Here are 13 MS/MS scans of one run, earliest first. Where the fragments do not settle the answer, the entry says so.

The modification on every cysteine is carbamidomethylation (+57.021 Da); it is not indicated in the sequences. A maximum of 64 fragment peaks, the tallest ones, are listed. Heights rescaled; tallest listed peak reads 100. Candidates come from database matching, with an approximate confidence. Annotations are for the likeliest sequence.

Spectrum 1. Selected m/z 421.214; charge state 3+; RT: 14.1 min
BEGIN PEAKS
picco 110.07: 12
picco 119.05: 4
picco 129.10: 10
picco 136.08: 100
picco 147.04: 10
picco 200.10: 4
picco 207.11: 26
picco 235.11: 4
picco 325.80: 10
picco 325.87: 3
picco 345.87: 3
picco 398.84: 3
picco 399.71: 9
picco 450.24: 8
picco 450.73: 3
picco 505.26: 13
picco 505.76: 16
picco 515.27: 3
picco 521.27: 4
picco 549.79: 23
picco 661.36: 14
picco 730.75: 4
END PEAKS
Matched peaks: immonium H (110.07); y1-H2O (129.10); immonium Y (136.08); internal-AQ (200.10); a2 (207.11); b2 (235.11); y7++ (399.71); y8++ (450.24); y9-H2O++ (505.26); y9-NH3++ (505.76); y10++ (549.79); y6 (661.36)
Top hit: YAQTHGTGGK[GG]K
P(correct): 0.85
Formula: C53H84N18O18; From protein: Methionine synthase (Mtr, A6H5Y3); Taxon: Mus musculus; Measured neutral mass: 1260.620 Da

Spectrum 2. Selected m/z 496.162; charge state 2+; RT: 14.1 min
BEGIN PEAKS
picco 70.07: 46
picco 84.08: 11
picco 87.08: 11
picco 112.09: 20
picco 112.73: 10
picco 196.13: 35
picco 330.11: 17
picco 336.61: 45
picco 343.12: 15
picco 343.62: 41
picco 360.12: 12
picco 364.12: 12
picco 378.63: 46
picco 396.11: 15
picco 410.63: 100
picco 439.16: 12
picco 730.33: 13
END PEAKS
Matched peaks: none made
Top hit: unknown
Measured neutral mass: 990.309 Da

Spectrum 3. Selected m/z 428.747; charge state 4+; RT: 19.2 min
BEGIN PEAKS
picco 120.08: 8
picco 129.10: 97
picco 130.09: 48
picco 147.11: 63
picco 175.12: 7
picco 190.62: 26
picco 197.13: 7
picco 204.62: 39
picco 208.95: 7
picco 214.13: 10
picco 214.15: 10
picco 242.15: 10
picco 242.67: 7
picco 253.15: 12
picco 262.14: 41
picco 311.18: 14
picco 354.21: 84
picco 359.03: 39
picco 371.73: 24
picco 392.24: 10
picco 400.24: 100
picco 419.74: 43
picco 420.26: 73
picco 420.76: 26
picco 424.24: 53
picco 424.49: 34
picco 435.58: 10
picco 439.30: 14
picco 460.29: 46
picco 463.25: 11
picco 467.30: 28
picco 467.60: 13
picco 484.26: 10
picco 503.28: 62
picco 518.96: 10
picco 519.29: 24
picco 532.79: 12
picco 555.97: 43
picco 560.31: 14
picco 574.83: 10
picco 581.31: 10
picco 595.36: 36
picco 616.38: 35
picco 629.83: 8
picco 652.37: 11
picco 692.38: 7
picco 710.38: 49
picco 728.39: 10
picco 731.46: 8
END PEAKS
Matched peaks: none made
Top hit: not identified
Measured neutral mass: 1710.959 Da

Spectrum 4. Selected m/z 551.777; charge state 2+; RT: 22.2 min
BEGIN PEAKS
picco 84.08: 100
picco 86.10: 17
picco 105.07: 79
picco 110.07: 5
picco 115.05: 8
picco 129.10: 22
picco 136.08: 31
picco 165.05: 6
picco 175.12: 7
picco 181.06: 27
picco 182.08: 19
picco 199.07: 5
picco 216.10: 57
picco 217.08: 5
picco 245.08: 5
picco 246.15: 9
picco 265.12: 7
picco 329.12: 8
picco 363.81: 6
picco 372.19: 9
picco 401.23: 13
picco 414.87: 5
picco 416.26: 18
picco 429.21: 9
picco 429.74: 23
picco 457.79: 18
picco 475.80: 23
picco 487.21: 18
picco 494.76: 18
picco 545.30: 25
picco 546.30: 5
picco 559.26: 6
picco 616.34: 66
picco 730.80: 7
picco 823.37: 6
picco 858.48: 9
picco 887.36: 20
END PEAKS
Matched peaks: immonium L/I (86.10); y1 (175.12); a2 (217.08); b2 (245.08); y2 (246.15); y4 (416.26); b7++ (429.21); y7++ (429.74); b3 (487.21); y5 (545.30); y6 (616.34); y7 (858.48)
Top hit: DEK[GG]AEGIAR
P(correct): 0.90
Formula: C44H75N15O18; From protein: Phosphatidylinositol 4-phosphate 3-kinase C2 domain-containing subunit alpha (Pik3c2a, Q61194); Taxon: Mus musculus; Measured neutral mass: 1101.539 Da

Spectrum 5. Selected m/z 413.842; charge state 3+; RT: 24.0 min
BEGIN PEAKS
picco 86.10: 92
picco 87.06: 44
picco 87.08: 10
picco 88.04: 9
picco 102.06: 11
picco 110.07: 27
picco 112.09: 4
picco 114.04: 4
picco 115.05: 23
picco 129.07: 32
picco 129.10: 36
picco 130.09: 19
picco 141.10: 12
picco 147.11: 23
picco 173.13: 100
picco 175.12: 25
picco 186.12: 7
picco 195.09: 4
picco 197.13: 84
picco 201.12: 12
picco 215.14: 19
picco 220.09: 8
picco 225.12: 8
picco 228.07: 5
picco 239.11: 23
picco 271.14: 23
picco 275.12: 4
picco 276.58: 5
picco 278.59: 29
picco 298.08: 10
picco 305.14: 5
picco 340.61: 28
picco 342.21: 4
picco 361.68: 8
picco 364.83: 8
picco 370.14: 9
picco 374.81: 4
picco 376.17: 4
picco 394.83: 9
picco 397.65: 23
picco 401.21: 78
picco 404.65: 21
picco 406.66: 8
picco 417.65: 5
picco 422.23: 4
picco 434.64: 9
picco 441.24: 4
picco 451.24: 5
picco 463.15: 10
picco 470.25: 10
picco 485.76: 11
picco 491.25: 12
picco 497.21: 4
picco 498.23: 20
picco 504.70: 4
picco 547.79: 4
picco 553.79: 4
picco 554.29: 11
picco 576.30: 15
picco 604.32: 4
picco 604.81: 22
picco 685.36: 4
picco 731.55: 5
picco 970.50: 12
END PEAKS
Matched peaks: none made
Top hit: unknown
Measured neutral mass: 1238.504 Da

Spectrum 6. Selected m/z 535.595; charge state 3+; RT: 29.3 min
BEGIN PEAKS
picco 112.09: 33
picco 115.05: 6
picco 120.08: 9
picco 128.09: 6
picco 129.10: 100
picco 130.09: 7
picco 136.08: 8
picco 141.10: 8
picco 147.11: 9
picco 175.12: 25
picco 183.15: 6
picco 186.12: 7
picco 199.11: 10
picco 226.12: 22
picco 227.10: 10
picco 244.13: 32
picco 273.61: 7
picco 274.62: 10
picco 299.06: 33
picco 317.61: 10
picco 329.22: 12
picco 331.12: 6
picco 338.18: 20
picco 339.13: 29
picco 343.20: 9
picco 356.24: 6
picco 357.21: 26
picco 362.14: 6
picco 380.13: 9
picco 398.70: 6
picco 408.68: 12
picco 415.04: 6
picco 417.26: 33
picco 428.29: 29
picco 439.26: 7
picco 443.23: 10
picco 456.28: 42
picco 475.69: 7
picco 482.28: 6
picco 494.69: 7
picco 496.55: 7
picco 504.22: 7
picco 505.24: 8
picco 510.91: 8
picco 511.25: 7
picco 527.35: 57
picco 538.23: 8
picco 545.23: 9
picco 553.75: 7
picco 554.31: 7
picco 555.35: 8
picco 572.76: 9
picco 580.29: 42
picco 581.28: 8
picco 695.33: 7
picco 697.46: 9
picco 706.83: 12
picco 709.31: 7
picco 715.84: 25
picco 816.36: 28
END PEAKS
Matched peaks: none made
Top hit: no reliable match
Measured neutral mass: 1603.763 Da

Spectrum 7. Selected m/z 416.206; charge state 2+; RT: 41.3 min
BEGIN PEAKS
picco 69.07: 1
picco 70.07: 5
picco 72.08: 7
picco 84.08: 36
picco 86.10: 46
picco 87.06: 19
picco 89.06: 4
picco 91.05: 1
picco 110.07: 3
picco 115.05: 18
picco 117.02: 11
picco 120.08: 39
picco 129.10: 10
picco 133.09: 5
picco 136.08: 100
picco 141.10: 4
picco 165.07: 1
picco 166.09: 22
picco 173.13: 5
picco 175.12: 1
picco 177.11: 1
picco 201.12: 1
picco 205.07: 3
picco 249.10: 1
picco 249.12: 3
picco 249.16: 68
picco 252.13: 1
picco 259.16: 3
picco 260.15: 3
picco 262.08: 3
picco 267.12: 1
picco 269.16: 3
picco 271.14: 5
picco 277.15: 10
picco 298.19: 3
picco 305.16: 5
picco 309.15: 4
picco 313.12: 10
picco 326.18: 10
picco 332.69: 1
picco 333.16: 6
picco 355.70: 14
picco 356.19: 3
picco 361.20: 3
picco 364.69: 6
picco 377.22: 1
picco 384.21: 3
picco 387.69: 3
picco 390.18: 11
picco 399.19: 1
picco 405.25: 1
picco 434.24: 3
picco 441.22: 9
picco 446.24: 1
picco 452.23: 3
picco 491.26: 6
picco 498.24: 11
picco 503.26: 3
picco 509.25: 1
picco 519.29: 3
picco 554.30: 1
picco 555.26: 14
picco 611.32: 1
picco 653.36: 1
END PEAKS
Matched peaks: none made
Top hit: not identified
Measured neutral mass: 830.397 Da

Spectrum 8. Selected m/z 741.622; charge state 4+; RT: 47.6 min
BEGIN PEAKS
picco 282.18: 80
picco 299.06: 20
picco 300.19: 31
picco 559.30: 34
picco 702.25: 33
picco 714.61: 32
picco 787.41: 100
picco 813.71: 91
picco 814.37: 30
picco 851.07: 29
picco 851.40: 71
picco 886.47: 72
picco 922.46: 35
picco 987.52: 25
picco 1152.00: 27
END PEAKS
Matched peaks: b3-H2O (282.18); b3 (300.19); y4 (559.30); y6 (787.41); y21+++ (851.07); y21+++ isotope (851.40); y7 (886.47); y8 (987.52)
Top hit: LSVLIHNSDEHKDIQSCTVEVHFQK
P(correct): 0.90
Formula: C128H203N37O42S; From protein: Structural maintenance of chromosomes protein 4 (Smc4, Q8CG47); Taxon: Mus musculus; Measured neutral mass: 2962.459 Da

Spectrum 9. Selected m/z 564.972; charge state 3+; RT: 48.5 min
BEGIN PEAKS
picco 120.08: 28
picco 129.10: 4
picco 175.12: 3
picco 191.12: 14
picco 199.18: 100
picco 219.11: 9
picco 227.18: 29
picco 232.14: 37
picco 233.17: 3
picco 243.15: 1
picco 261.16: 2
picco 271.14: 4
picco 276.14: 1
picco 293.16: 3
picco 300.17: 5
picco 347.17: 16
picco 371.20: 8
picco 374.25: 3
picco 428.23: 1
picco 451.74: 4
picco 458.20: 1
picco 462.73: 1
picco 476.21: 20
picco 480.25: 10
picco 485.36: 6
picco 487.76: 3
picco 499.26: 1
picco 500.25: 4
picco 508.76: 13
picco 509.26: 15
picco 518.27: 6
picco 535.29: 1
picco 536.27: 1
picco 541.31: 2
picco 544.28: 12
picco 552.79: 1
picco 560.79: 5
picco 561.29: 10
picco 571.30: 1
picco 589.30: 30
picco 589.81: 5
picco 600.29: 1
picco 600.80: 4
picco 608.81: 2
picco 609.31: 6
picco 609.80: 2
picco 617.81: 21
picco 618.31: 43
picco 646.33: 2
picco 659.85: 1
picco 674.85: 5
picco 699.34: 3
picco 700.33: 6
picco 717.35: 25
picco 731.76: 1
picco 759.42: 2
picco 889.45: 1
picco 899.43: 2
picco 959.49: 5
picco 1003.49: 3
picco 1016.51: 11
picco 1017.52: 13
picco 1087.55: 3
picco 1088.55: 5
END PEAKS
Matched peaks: none made
Top hit: unassigned
Measured neutral mass: 1691.894 Da

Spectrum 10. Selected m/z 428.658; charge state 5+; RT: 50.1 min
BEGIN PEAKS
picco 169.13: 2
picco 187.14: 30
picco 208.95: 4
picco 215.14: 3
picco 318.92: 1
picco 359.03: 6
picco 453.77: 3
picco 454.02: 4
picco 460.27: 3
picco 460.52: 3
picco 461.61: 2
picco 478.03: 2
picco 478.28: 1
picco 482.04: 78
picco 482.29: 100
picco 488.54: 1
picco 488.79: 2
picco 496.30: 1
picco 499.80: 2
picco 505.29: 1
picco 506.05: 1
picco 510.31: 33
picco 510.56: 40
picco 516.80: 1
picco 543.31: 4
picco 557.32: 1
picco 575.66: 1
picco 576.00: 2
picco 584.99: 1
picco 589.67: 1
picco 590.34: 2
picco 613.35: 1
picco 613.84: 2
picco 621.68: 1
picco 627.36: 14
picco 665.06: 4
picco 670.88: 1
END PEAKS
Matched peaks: none made
Top hit: unknown
Measured neutral mass: 2138.254 Da

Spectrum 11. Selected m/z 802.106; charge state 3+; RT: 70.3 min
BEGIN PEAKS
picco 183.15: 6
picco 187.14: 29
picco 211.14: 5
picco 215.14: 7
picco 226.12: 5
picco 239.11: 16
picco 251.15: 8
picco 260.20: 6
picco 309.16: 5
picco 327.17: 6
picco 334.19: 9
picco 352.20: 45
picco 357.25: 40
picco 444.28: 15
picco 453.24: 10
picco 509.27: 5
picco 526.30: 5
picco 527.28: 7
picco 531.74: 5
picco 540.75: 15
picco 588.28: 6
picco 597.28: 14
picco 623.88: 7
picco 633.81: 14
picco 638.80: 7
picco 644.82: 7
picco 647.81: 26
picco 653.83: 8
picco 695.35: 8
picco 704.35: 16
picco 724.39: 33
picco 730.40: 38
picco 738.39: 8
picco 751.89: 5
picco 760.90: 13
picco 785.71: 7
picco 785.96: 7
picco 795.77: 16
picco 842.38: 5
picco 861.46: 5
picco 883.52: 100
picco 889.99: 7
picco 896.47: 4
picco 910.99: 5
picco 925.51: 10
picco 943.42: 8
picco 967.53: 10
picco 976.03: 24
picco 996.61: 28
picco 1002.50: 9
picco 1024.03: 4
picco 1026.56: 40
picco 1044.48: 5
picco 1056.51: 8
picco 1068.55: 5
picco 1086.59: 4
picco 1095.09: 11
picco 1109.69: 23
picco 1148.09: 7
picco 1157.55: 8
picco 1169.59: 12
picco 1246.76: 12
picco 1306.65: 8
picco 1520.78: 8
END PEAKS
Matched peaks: none made
Top hit: unidentified
Measured neutral mass: 2403.296 Da

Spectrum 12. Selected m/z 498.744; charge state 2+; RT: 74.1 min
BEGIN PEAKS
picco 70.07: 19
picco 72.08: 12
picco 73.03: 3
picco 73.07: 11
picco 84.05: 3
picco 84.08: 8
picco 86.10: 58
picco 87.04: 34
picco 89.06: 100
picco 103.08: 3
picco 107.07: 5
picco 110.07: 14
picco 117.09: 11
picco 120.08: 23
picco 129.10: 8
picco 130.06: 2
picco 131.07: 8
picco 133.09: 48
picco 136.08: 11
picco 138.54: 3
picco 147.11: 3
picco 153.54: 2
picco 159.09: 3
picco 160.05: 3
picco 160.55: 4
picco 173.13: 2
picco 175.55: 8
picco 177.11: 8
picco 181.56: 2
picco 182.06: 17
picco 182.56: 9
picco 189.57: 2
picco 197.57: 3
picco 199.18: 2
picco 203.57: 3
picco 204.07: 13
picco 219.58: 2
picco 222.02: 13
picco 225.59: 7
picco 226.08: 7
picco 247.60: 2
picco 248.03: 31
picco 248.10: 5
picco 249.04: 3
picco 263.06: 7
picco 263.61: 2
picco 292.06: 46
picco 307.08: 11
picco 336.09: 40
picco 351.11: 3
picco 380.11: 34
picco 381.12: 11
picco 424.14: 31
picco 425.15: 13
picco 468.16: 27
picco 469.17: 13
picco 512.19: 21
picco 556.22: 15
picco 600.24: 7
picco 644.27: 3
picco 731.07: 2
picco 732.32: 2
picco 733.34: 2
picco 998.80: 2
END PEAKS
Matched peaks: none made
Top hit: no reliable match
Measured neutral mass: 995.473 Da

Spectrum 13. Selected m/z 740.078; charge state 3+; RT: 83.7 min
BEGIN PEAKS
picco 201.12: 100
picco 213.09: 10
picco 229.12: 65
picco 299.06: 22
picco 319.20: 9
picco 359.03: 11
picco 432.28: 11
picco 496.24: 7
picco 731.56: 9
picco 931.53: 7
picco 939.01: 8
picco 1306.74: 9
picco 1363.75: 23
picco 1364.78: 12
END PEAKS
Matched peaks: a2 (201.12); internal-PD (213.09); b2 (229.12); y3 (319.20); y4 (432.28); y17++ (939.01); y11 (1306.74)
Top hit: DILPDTSLGGPAFFK[GG]IITAK
P(correct): 0.85
Formula: C103H164N24O30; From protein: Pleckstrin homology domain-containing family M member 1 (Plekhm1, Q7TSI1); Taxon: Mus musculus; Measured neutral mass: 2217.212 Da

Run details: Origin (species): Mus musculus. Urea lysis, DTT reduction, iodoacetamide alkylation, trypsin digestion, C18 desalting, K-ε-GG antibody enrichment (PTMScan); nanoLC on 30 cm C18 column, Q Exactive Plus data-dependent top 10, positive mode. Conditions of this sample: material: macrophages; treatment: interleukin-4; extract: K-ε-GG ubiquitin remnant peptide enrichment. Digestion of the proteins employed trypsin. Fragmentation was carried out by HCD.